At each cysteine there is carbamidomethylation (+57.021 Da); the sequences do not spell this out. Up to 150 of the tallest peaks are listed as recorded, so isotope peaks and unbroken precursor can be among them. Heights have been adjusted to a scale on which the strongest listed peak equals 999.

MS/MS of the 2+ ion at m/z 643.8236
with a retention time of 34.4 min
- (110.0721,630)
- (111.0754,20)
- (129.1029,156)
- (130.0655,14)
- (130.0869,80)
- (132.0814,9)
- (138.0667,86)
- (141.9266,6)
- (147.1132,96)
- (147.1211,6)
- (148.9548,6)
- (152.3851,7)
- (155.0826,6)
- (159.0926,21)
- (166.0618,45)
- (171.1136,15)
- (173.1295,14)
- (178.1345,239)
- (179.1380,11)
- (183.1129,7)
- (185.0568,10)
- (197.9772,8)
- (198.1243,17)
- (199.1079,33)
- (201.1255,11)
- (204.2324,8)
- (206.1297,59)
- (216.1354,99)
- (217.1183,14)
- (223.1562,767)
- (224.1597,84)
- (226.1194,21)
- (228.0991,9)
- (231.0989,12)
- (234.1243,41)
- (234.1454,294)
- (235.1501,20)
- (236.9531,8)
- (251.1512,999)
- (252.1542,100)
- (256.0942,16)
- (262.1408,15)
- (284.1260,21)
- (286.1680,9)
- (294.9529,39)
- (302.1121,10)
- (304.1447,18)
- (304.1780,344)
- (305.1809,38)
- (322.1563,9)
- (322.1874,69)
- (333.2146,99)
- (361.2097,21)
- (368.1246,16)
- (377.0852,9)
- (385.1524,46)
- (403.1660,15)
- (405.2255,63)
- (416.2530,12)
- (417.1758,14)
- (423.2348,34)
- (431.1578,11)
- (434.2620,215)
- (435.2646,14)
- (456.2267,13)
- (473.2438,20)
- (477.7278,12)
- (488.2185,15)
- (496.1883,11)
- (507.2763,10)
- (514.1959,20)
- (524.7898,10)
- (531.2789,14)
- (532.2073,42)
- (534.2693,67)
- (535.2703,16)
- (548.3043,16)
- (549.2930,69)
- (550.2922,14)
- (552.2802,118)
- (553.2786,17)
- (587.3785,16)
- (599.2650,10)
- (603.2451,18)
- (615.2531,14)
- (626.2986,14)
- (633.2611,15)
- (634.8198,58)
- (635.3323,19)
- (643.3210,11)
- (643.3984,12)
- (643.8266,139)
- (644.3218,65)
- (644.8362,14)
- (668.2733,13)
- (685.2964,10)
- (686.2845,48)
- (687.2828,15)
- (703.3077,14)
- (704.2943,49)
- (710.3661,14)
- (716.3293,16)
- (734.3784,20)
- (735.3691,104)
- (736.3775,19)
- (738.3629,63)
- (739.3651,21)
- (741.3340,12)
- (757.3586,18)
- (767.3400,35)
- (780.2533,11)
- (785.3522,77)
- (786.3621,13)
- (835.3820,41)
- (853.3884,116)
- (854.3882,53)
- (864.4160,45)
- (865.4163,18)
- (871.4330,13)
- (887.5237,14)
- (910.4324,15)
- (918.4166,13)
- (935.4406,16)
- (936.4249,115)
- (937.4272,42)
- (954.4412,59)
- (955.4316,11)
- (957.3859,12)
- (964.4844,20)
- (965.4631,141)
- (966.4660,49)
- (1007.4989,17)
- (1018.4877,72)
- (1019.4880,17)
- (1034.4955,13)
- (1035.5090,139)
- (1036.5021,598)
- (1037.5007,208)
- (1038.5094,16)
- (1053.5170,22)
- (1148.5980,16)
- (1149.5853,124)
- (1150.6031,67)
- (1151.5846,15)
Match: HLATEWN[Deamidated]TVSK
Assignment confidence: 0.99
Modified residues: deamidation on N7
Molecular formula: C57H87N15O19
Calculated mass: 1285.6303 Da
Intensity explained: 80%
Protein match: Lysophosphatidic acid receptor 1 (LPAR1, Q92633)
Location: 40-50
Precursor neutral mass: 1285.633 Da
Identified fragments: 251.15 b2, 223.16 a2, 110.07 imm H, 1036.50 y9, 304.18 b3-H2O, 234.15 y2, 434.26 y4, 1037.50 y9 isotope, 129.10 y1-H2O, 965.46 y8, 643.83 precursor(2+), 1035.51 b9-H2O, 1149.59 y10, 552.28 b5, 853.39 b7, 936.42 b8-H2O, 735.37 y6, 252.15 b2 isotope, 216.14 y2-H2O, 333.21 y3, 147.11 y1, 224.16 a2 isotope, 130.09 y1-NH3, 1018.49 y9-H2O, 549.29 y5, 322.19 b3, 534.27 b5-H2O, 738.36 b6, 405.23 b4-H2O, 954.44 b8, 634.82 precursor-H2O(2+), 854.39 b7 isotope, 966.47 y8 isotope, 385.15 internal WN[Deamidated]T-H2O, 864.42 y7, 937.43 b8-H2O isotope, 532.21 internal TEWN[Deamidated], 835.38 b7-H2O, 305.18 b3-H2O isotope, 423.23 b4, 1053.52 b9, 159.09 imm W, 739.37 b6 isotope, 235.15 y2 isotope, 111.08 imm H isotope, 736.38 y6 isotope, 865.42 y7 isotope, 1019.49 y9-H2O isotope, 553.28 b5 isotope, 1038.51 y9 2nd isotope, 535.27 b5-H2O isotope, 488.22 internal ATEW, 403.17 internal WN[Deamidated]T, 531.28 y5-H2O, 550.29 y5 isotope, 710.37 a6, 435.26 y4 isotope, 217.12 y2-NH3, 417.18 internal TEW, 173.13 internal TV-CO, 477.73 b8(2+), 416.25 y4-H2O, 231.10 internal TE, 431.16 internal EWN[Deamidated], 201.13 internal TV, 183.11 internal TV-H2O

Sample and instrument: Species sampled: Homo sapiens. The protease used was trypsin. The peptide ions were fragmented by HCD.